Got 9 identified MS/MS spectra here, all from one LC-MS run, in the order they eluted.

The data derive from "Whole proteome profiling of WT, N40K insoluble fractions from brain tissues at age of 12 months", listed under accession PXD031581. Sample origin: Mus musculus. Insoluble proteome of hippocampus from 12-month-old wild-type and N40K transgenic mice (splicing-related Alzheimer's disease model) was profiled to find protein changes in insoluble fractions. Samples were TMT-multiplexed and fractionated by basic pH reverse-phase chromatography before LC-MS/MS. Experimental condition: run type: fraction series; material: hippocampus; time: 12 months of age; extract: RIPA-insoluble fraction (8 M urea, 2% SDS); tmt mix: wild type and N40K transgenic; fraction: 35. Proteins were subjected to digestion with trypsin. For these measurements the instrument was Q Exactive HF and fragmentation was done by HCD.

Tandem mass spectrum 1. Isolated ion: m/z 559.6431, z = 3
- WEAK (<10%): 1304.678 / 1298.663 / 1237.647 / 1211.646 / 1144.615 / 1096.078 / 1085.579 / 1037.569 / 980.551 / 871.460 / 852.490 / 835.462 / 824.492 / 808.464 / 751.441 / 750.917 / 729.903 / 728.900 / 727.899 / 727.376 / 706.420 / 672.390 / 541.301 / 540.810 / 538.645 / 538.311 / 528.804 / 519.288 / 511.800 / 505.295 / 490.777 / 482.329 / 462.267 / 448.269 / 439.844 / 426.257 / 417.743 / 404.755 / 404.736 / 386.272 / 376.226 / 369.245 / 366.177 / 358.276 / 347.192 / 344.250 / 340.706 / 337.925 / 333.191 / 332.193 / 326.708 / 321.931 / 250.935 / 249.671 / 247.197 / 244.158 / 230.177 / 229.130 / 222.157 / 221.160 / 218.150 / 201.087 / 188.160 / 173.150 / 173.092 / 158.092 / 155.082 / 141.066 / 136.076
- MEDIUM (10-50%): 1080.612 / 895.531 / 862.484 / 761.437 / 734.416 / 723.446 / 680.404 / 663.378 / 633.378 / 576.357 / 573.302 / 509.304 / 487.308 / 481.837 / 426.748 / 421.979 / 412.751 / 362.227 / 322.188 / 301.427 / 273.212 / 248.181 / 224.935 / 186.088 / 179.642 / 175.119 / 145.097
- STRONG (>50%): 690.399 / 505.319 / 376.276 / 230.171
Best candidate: (tmt)-RM(ox)GPGATAGGAEK(tmt)
How sure: secure, 99%
Calculated monoisotopic mass: 1675.9081 Da; Precursor mass error: -0.4 ppm; Protein: Ras-related protein Rab-1A (Rab1a, P62821)
Labelled peaks: y1 (376.276) | y2 (505.319) | y3 (576.357) | y4 (633.378) | y5 (690.399) | y6 (761.437) | y7 (862.484) | y11 (1144.615) | b1 (386.272) | y2-H2O (487.308) | y2-H2O++ (244.158) | y5-H2O (672.390) | b3-NH3 (573.302) | b5-CH4SO (680.404) | b5-NH3 (727.376) | b6-CH4SO (751.441) | b7-CH4SO (852.490) | b9-CH4SO (980.551) | b10-CH4SO (1037.569) | b12-CH4SO (1237.647) | a1 (358.276) | parent-CH4SO+++ (538.311) | int AGG (186.088) | cleaved tag (230.171)

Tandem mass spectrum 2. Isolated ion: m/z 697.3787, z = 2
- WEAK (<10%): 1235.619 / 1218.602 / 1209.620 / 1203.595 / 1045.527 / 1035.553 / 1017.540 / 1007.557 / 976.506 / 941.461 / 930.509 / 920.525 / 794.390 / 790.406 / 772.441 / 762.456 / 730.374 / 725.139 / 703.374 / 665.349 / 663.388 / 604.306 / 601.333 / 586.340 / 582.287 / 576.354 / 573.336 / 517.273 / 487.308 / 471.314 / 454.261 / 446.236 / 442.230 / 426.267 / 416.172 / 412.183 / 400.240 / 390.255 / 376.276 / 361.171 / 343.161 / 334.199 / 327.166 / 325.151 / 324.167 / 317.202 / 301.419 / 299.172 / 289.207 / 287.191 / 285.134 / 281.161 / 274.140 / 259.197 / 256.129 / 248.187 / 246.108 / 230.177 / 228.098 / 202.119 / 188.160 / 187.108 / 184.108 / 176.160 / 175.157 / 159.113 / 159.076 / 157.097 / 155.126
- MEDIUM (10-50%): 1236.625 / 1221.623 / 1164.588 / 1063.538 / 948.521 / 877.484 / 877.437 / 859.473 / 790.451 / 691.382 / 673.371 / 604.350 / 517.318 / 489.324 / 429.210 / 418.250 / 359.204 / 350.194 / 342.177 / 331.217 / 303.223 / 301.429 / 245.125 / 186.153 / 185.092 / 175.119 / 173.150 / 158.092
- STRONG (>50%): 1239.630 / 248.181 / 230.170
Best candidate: (tmt)-TSVSSVSASPSR
How sure: secure, 99%
Calculated monoisotopic mass: 1392.7412 Da; Precursor mass error: +1.2 ppm; Protein: Neurofilament heavy polypeptide (Nefh, P19246)
Labelled peaks: y1 (175.119) | y3 (359.204) | y4 (446.236) | y5 (517.273) | y6 (604.306) | y7 (703.374) | y8 (790.406) | y9 (877.437) | y10 (976.506) | y11 (1063.538) | b1 (331.217) | b2 (418.250) | b3 (517.318) | b4 (604.350) | b5 (691.382) | b6 (790.451) | b7 (877.484) | b8 (948.521) | b9 (1035.553) | y1-NH3 (158.092) | y2-NH3 (245.125) | y3-NH3 (342.177) | y4-NH3 (429.210) | y11-H2O (1045.527) | b2-H2O (400.240) | b4-H2O (586.340) | b5-H2O (673.371) | b6-H2O (772.441) | b7-H2O (859.473) | b8-H2O (930.509) | b9-H2O (1017.540) | a1 (303.223) | a2 (390.255) | a3 (489.324) | a4 (576.354) | a5 (663.388) | a6 (762.456) | a8 (920.525) | a9 (1007.557) | int SP-CO (157.097) | int SA (159.076) | int SV-CO (159.113) | int SP (185.092) | int SV (187.108) | int SAS-H2O (228.098) | int SAS (246.108) | int ASP (256.129) | int SVS (274.140) | int SASP (343.161) | int SVSS (361.171) | cleaved tag (230.170)
Probably co-isolated: (tmt)-SHFEC(cam)EK(tmt), 2+, precursor 697.86. Ions: y1 (376.276) | b2 (454.261) | b3 (601.333) | y3 (665.349) | b4 (730.374) | y4 (794.390) | y5 (941.461)

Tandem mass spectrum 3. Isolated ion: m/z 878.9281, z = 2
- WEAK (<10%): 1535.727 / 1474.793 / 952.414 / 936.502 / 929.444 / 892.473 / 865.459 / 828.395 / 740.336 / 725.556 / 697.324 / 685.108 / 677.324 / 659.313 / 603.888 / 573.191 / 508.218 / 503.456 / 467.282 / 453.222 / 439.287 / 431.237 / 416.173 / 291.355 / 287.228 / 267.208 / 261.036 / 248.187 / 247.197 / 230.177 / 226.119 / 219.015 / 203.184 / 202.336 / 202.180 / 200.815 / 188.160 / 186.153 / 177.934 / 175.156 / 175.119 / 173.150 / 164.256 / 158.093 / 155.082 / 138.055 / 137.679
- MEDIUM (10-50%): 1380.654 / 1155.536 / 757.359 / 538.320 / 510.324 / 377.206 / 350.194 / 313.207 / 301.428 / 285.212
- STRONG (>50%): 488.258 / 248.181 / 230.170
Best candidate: (tmt)-M(ox)PGAPETAPGDGAGAGR
How sure: probable, 90%
Calculated monoisotopic mass: 1755.8413 Da; Precursor mass error: +0.2 ppm; Protein: Rho-associated protein kinase (Rock2, F8VPK5)
Labelled peaks: y1 (175.119) | y5 (431.237) | y6 (488.258) | y9 (757.359) | y10 (828.395) | y13 (1155.536) | y16 (1380.654) | b1 (377.206) | y1-NH3 (158.093) | y9-NH3 (740.336) | b3-CH4SO (467.282) | b4-CH4SO (538.320) | b7-CH4SO (865.459) | b8-CH4SO (936.502) | int PGA (226.119) | cleaved tag (230.170)

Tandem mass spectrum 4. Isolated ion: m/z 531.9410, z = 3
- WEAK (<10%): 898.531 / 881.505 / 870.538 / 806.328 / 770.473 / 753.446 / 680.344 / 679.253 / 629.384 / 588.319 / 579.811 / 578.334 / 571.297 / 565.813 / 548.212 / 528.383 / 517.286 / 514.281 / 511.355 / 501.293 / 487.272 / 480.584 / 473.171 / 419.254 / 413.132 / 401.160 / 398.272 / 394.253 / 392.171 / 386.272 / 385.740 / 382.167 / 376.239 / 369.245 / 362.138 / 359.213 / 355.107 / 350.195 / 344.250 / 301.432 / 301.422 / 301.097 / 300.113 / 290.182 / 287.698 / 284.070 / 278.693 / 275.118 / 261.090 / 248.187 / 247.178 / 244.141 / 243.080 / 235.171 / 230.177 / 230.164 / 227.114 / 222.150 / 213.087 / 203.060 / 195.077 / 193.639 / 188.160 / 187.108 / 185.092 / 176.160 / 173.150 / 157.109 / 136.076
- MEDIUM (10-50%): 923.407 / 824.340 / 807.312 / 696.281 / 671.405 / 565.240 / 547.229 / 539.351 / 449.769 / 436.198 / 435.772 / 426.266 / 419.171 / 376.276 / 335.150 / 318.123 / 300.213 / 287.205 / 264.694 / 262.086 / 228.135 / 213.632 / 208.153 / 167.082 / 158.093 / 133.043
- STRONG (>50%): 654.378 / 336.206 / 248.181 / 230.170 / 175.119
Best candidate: (tmt)-RGLDVQMETC(cam)R
How sure: secure, 99%
Calculated monoisotopic mass: 1592.7966 Da; Precursor mass error: +2.9 ppm
Labelled peaks: y1 (175.119) | y2 (335.150) | y3 (436.198) | y4 (565.240) | y5 (696.281) | y6 (824.340) | y7 (923.407) | b1 (386.272) | b1++ (193.639) | b2++ (222.150) | b3++ (278.693) | b4 (671.405) | b4++ (336.206) | b5 (770.473) | b5++ (385.740) | b6 (898.531) | b6++ (449.769) | b8++ (579.811) | y1-H2O (157.109) | y1-NH3 (158.093) | y2-NH3 (318.123) | y3-NH3 (419.171) | y4-H2O (547.229) | y4-NH3 (548.212) | y5-NH3 (679.253) | y6-H2O (806.328) | y6-NH3 (807.312) | b2-NH3 (426.266) | b3-NH3 (539.351) | b4-NH3 (654.378) | b5-NH3 (753.446) | b6-NH3 (881.505) | b8-NH3++ (571.297) | a3 (528.383) | a6 (870.538) | int VQ (228.135) | int ME-H2O (243.080) | int ME (261.090) | int TC(cam) (262.086) | int MET (362.138) | imm(C(cam)) (133.043) | cleaved tag (230.170)

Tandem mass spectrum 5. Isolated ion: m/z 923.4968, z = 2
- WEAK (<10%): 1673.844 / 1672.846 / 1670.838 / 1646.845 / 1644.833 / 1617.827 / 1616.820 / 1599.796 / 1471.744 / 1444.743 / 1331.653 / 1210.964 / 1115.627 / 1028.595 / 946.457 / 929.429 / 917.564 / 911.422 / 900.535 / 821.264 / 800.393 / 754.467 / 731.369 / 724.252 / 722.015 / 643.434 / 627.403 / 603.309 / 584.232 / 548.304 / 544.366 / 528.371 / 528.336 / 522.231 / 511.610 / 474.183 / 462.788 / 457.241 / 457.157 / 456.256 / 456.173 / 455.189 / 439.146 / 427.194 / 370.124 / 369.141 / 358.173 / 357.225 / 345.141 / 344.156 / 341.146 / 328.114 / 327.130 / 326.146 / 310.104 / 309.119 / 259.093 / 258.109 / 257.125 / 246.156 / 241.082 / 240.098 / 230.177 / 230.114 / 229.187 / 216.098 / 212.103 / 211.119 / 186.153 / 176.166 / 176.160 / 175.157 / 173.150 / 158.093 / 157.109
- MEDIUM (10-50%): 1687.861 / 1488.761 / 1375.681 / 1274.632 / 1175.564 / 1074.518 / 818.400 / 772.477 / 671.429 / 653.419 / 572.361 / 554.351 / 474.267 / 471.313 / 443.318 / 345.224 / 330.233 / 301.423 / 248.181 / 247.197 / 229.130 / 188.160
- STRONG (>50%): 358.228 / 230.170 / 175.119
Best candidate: (tmt)-QLTVTQQSQEEVAR
How sure: secure, 99%
Calculated monoisotopic mass: 1844.9795 Da; Precursor mass error: -0.2 ppm; Protein: Huntingtin-interacting protein 1-related protein (Hip1r, Q9JKY5)
Labelled peaks: y1 (175.119) | y2 (246.156) | y3 (345.224) | y4 (474.267) | y5 (603.309) | y6 (731.369) | y7 (818.400) | y8 (946.457) | y9 (1074.518) | y10 (1175.564) | y11 (1274.632) | y12 (1375.681) | y13 (1488.761) | b1 (358.228) | b2 (471.313) | b3 (572.361) | b4 (671.429) | b5 (772.477) | b6 (900.535) | b7 (1028.595) | b8 (1115.627) | y1-H2O (157.109) | y1-NH3 (158.093) | y2-NH3 (229.130) | y4-H2O (456.256) | y4-NH3 (457.241) | y7-H2O (800.393) | y8-NH3 (929.429) | y13-NH3 (1471.744) | b3-H2O (554.351) | b4-H2O (653.419) | b5-H2O (754.467) | a1 (330.233) | a2 (443.318) | a3 (544.366) | a4 (643.434) | int TQ-H2O (212.103) | int QS (216.098) | int TQ (230.114) | int QE-H2O (240.098) | int EE-H2O (241.082) | int QQ (257.125) | int QE (258.109) | int EE (259.093) | int QQS-H2O (326.146) | int SQE-H2O (327.130) | int QQS (344.156) | int SQE (345.141) | int TQQ (358.173) | int SQEE (474.183) | cleaved tag (230.170)

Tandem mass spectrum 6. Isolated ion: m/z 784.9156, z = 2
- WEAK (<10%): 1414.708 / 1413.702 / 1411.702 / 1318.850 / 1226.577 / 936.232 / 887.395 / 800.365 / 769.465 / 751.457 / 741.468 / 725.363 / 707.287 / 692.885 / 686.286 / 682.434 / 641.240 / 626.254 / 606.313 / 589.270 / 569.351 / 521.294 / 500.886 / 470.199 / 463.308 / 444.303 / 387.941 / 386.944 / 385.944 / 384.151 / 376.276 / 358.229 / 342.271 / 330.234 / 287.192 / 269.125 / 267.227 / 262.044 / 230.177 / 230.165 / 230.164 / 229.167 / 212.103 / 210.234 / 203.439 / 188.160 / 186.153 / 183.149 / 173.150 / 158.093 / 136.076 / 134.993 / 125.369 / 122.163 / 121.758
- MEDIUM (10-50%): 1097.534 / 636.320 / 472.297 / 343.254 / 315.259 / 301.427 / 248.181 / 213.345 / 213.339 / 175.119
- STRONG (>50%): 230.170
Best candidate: (tmt)-IEPISPNGNQDR
How sure: secure, 99%
Calculated monoisotopic mass: 1567.8157 Da; Precursor mass error: +0.6 ppm; Protein: human endogenous retrovirus K endopeptidase (gag, Q61213)
Labelled peaks: y1 (175.119) | y5 (589.270) | y7 (800.365) | y8 (887.395) | y10 (1097.534) | y11 (1226.577) | b1 (343.254) | b2 (472.297) | b3 (569.351) | b4 (682.434) | b5 (769.465) | y1-NH3 (158.093) | y6-NH3 (686.286) | b5-H2O (751.457) | a1 (315.259) | a2 (444.303) | a5 (741.468) | int PNG (269.125) | int PNGNQD (626.254) | cleaved tag (230.170)

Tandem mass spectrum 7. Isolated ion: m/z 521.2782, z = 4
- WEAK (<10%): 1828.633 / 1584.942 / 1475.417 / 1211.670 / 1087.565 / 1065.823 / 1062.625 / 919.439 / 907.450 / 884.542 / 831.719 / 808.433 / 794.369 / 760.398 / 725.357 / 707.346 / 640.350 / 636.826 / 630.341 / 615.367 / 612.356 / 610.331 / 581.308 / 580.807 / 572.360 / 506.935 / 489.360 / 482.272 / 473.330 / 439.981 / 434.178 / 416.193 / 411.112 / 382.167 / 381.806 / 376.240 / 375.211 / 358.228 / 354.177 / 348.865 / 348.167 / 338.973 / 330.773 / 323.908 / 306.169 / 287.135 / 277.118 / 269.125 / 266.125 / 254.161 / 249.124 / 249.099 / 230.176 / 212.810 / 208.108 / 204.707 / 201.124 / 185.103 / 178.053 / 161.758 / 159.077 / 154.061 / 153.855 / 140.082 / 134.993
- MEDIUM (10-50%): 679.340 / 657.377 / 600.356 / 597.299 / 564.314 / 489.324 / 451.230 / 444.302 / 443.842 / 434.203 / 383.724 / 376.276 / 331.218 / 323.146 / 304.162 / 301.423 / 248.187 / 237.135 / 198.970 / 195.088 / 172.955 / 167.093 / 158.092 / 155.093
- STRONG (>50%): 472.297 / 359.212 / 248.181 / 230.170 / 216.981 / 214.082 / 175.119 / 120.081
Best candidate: (tmt)-EIQGHQPRIDDIFER
How sure: secure, 99%
Calculated monoisotopic mass: 2081.0857 Da; Precursor mass error: -1.0 ppm; Protein: Spectrin beta chain, non-erythrocytic 1 (Sptbn1, Q62261)
Labelled peaks: y1 (175.119) | y2 (304.162) | y3 (451.230) | y4 (564.314) | y5 (679.340) | y6 (794.369) | y7 (907.450) | y9++ (580.807) | b1 (359.212) | b2 (472.297) | b3 (600.356) | b4 (657.377) | b11+++ (506.935) | y1-NH3 (158.092) | y2-NH3 (287.135) | y3-NH3 (434.203) | b4-NH3 (640.350) | a1 (331.218) | a2 (444.302) | a3 (572.360) | int GH-CO (167.093) | int GH (195.088) | int FE-CO (249.124) | int PR (254.161) | int HQ (266.125) | int FE (277.118) | int QGH (323.146) | int PRID (482.272) | int PRIDD (597.299) | imm(F) (120.081) | cleaved tag (230.170)

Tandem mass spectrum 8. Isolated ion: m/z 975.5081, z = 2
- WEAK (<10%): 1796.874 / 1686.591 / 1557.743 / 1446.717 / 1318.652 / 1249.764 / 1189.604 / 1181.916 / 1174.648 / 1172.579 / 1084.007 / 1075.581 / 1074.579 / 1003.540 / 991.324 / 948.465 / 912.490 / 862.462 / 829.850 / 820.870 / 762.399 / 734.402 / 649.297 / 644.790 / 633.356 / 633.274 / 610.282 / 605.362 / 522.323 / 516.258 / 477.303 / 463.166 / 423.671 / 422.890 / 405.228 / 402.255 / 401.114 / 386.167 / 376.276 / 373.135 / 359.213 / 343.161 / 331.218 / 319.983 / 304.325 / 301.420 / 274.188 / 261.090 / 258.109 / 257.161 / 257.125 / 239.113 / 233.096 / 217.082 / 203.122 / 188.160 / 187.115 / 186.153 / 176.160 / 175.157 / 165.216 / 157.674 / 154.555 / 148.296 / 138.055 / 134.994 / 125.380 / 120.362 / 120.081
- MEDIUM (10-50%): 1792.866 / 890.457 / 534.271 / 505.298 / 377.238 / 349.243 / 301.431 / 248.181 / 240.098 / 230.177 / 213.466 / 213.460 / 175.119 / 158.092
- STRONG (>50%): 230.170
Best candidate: (tmt)-FQQEQLAVQDEMVR
How sure: secure, 99%
Calculated monoisotopic mass: 1948.9880 Da; Precursor mass error: +7.0 ppm; Protein: MICOS complex subunit Mic25 (Chchd6, Q91VN4)
Labelled peaks: y1 (175.119) | y2 (274.188) | y3 (405.228) | y4 (534.271) | y5 (649.297) | b1 (377.238) | b2 (505.298) | b3 (633.356) | b4 (762.399) | b5 (890.457) | b6 (1003.540) | b7 (1074.579) | y1-NH3 (158.092) | y2-NH3 (257.161) | y4-H2O (516.258) | a1 (349.243) | a2 (477.303) | a3 (605.362) | a4 (734.402) | a5 (862.462) | int VQD (343.161) | int QDE (373.135) | int QQE (386.167) | imm(F) (120.081) | cleaved tag (230.170)

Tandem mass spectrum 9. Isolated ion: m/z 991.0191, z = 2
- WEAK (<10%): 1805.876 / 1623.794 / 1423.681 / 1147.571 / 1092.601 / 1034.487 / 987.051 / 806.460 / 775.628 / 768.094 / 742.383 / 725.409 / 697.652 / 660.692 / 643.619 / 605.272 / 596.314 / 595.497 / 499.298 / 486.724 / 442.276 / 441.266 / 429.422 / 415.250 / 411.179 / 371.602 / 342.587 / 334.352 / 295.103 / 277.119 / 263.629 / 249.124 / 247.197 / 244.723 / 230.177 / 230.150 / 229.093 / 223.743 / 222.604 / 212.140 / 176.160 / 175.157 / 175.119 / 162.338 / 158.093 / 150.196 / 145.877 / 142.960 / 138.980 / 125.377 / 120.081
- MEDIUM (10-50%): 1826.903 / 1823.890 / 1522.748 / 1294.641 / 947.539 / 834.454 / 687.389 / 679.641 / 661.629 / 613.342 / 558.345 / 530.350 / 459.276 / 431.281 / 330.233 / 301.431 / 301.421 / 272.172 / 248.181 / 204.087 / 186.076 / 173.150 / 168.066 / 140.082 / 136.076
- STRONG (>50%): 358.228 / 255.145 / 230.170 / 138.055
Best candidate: (tmt)-QTVEFLYEENGGIPR
How sure: secure, 99%
Calculated monoisotopic mass: 1980.0155 Da; Precursor mass error: +4.1 ppm; Protein: HECT domain E3 ubiquitin protein ligase 4 (Hectd4, E9Q2E4)
Labelled peaks: y1 (175.119) | y2 (272.172) | y4 (442.276) | y5 (499.298) | y6 (613.342) | y7 (742.383) | y9 (1034.487) | y10 (1147.571) | y11 (1294.641) | y12 (1423.681) | y13 (1522.748) | y14 (1623.794) | b1 (358.228) | b2 (459.276) | b3 (558.345) | b4 (687.389) | b5 (834.454) | b6 (947.539) | y1-NH3 (158.093) | y2-NH3 (255.145) | y6-NH3 (596.314) | b2-H2O (441.266) | b7-H2O (1092.601) | a1 (330.233) | a2 (431.281) | a3 (530.350) | a5 (806.460) | int NGG (229.093) | int EF-CO (249.124) | int EF (277.119) | imm(F) (120.081) | imm(Y) (136.076) | cleaved tag (230.170)